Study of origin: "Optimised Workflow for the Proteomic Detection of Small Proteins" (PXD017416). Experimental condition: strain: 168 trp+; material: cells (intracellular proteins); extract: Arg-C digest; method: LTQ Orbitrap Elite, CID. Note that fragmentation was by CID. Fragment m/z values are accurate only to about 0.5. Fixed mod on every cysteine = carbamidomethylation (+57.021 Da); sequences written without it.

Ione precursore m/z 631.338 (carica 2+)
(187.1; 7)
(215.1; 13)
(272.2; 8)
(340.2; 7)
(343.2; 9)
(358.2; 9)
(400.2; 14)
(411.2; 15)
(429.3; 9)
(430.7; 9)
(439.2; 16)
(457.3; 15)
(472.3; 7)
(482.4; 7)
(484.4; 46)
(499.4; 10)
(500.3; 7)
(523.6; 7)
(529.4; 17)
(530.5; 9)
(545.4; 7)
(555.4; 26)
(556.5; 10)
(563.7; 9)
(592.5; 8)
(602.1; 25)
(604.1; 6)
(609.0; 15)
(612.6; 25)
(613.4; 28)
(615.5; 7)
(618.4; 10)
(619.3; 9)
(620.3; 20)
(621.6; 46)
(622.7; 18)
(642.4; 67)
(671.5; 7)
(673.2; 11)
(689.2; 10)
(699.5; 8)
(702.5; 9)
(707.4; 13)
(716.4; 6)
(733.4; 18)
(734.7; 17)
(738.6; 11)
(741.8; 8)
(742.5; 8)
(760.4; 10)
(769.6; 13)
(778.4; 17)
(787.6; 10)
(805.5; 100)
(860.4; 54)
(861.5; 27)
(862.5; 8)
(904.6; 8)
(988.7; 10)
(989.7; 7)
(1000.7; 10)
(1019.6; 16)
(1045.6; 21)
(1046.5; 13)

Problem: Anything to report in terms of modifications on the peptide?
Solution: No, nothing to report.

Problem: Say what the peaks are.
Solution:
m/z 484.4: y4+
m/z 555.4: y5+
m/z 642.4: y6+
m/z 805.5: y7+
m/z 904.6: y8+
m/z 1019.6: y9+
m/z 358.2: b3+
m/z 457.3: b4+
m/z 620.3: b5+
m/z 707.4: b6+
m/z 778.4: b7+
m/z 340.2: b3-H2O+
m/z 439.2: b4-H2O+
m/z 760.4: b7-H2O+
m/z 215.1: a2+
m/z 429.3: a4+
m/z 556.5: y5+ isotope

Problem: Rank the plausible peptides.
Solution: EIDVYSAPVLR - 0.99

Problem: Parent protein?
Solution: Anti-sigma-B factor antagonist (rsbV, P17903), residues 21 to 31.